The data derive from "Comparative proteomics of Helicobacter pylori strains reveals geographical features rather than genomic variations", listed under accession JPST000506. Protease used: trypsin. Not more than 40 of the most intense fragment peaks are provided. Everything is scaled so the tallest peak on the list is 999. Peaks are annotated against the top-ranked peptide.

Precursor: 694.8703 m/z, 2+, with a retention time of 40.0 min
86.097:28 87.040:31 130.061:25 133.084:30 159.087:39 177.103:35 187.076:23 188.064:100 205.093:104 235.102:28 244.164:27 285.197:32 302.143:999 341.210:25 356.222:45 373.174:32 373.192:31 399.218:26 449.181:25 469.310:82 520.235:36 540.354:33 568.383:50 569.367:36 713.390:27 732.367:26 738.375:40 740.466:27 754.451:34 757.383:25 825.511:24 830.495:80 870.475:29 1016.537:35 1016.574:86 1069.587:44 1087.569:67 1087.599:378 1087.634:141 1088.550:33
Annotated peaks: {"y1": 205.093, "y3": 373.192, "b3": 285.197, "b5": 469.310, "b6": 568.383, "b8": 830.495, "b9": 1016.574, "b10": 1087.599, "b10-H2O": 1069.587, "internal DFW": 449.181, "imm L/I": 86.097}
Possible sequences:
- KGVALVDFWAPW, probability 0.99
PTMs: none; Elemental formula: C70H97N15O15; Theoretical neutral mass: 1387.7289 Da; Mass error: -2.0 ppm; Explained intensity: 31%; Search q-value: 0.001; Protein: Thioredoxin (trxA, P66928); Organism: Helicobacter pylori; Precursor neutral mass: 1387.726 Da; Peptide ends: one end was not made by the enzyme